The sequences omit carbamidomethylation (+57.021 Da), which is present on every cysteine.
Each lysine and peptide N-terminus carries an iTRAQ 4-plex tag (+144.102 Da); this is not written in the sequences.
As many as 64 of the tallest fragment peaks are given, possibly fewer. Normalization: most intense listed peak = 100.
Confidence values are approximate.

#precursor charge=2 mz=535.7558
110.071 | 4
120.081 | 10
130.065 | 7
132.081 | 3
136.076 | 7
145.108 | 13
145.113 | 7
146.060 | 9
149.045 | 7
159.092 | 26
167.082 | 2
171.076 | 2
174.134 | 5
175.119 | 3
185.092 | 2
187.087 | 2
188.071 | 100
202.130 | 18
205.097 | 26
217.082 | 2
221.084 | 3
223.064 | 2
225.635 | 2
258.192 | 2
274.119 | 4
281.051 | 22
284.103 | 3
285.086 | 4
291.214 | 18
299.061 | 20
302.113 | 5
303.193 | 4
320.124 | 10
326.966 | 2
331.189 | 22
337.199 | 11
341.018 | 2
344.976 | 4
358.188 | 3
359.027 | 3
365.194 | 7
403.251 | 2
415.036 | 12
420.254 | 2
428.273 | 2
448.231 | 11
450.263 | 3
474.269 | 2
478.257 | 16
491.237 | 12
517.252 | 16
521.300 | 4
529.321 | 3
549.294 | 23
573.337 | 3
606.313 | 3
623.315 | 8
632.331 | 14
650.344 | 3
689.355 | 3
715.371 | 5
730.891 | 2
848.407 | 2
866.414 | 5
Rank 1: WFATTDW, probability 99%
Calculated monoisotopic mass: 1069.4991 Da
Precursor error: -1.9 ppm
Matched intensity: 34%
Bonds covered: 6 of 6
Peptide ends: one end was not made by the enzyme
Matched peaks: 120.081 = F immonium, 145.108 = whole tag, 159.092 = W immonium, 187.087 = y1-H2O, 205.097 = y1, 302.113 = y2-H2O, 303.193 = a1, 320.124 = y2, 331.189 = b1, 450.263 = a2, 478.257 = b2, 521.300 = a3, 549.294 = b3, 632.331 = b4-H2O, 650.344 = b4, 848.407 = b6-H2O, 866.414 = b6

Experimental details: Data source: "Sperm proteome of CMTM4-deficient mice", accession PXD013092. The sample was taken from Mus musculus. The sample: material: sperm; itraq mix: Cmtm4 knockout and wild type. The sample was digested using trypsin. The mass spectrometer used for acquisition was Q Exactive.